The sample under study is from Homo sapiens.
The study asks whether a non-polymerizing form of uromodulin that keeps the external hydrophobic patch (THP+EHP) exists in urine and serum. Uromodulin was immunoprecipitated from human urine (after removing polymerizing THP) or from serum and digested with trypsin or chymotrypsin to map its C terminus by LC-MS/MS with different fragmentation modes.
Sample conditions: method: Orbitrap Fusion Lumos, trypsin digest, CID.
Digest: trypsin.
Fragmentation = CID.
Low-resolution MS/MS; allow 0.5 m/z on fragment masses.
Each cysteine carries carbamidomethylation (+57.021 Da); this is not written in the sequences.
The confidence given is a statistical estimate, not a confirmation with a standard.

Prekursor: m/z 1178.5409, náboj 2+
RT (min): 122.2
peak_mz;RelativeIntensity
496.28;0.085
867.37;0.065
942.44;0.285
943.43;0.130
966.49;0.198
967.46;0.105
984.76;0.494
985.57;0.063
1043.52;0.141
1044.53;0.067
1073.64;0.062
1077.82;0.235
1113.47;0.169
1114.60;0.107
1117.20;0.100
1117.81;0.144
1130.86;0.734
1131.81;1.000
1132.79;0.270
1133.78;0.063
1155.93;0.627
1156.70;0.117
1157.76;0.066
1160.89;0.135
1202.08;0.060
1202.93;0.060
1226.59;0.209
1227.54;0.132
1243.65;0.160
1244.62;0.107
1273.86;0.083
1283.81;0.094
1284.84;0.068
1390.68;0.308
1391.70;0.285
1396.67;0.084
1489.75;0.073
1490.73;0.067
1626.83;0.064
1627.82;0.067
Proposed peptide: MAWPEDHVFISTPSFN(+0.98)YTGR
ID confidence: 95%
Close rivals: -
PTMs: deamidation on N16
Chemical formula: C108H150N26O32S
Calculated mass: 2355.0630 Da
Precursor error: +1.8 ppm
Bond coverage: 10 of 19
Protein match: Phosphatidylcholine-sterol acyltransferase (LCAT, P04180)
Neutral mass: 2355.067 Da
Residues whose order the peaks leave open: M1-A2, P4-D6, P13-N16, Y17-R20
Fragment annotation:
496.28	y4
867.37	b7
942.44	y8
943.43	y8 iso1
966.49	b8
967.46	b8 iso1
984.76	y17²⁺
1043.52	y9
1044.53	y9 iso1
1077.82	y18²⁺
1113.47	b9
1114.60	b9 iso1
1226.59	b10
1227.54	b10 iso1
1243.65	y11
1244.62	y11 iso1
1390.68	y12
1391.70	y12 iso1
1396.67	b12-H2O
1489.75	y13
1490.73	y13 iso1
1626.83	y14
1627.82	y14 iso1